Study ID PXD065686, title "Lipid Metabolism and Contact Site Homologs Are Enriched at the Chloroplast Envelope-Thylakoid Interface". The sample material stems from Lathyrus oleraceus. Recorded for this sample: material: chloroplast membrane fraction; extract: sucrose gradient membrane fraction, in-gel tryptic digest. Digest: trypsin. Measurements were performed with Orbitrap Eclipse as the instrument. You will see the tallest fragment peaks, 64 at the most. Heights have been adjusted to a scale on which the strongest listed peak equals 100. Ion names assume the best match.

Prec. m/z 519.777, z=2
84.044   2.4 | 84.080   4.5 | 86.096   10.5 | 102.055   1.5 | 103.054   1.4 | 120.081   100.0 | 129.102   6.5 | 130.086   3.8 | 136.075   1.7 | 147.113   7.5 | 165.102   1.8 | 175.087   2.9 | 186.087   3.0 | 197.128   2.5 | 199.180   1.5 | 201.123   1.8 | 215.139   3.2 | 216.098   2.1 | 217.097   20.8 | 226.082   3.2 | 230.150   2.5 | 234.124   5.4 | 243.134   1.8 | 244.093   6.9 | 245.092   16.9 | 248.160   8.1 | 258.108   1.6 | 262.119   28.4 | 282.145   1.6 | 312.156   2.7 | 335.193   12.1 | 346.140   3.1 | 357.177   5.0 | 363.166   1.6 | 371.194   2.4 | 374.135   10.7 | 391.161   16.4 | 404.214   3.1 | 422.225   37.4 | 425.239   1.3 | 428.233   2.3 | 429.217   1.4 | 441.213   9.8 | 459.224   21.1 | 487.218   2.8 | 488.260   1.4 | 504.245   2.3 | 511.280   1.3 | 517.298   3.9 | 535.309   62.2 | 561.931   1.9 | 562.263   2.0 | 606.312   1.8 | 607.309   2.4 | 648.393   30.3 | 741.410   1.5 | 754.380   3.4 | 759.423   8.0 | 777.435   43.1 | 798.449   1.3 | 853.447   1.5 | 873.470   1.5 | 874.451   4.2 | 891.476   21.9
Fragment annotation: 147.11 -> y(1)+ | 248.16 -> y(2)+ | 335.19 -> y(3)+ | 422.23 -> y(4)+ | 535.31 -> y(5)+ | 648.39 -> y(6)+ | 777.44 -> y(7)+ | 891.48 -> y(8)+ | 262.12 -> b(2)+ | 391.16 -> b(3)+ | 504.25 -> b(4)+ | 129.10 -> y(1)-H2O+ | 130.09 -> y(1)-NH3+ | 230.15 -> y(2)-H2O+ | 404.21 -> y(4)-H2O+ | 517.30 -> y(5)-H2O+ | 759.42 -> y(7)-H2O+ | 873.47 -> y(8)-H2O+ | 874.45 -> y(8)-NH3+ | 245.09 -> b(2)-NH3+ | 374.14 -> b(3)-NH3+ | 487.22 -> b(4)-NH3+ | 234.12 -> a(2)+ | 363.17 -> a(3)+ | 201.12 -> internal IS | 215.14 -> internal EI-CO | 216.10 -> internal NE-CO | 226.08 -> internal NE-H2O | 243.13 -> internal EI | 244.09 -> internal NE | 357.18 -> internal NEI | 84.04 -> imm E-H2O | 84.08 -> imm K-NH3 | 86.10 -> imm L/I | 102.06 -> imm E | 120.08 -> imm F
Proposed sequence: FNEIISSTK - near certain
Modified residues: none | Elemental formula: C46H75N11O16 | Calculated mass: 1037.5393 Da | Matched intensity: 83% | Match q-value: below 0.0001 | Measured neutral mass: 1037.539 Da | Order not fixed by the main ion series: none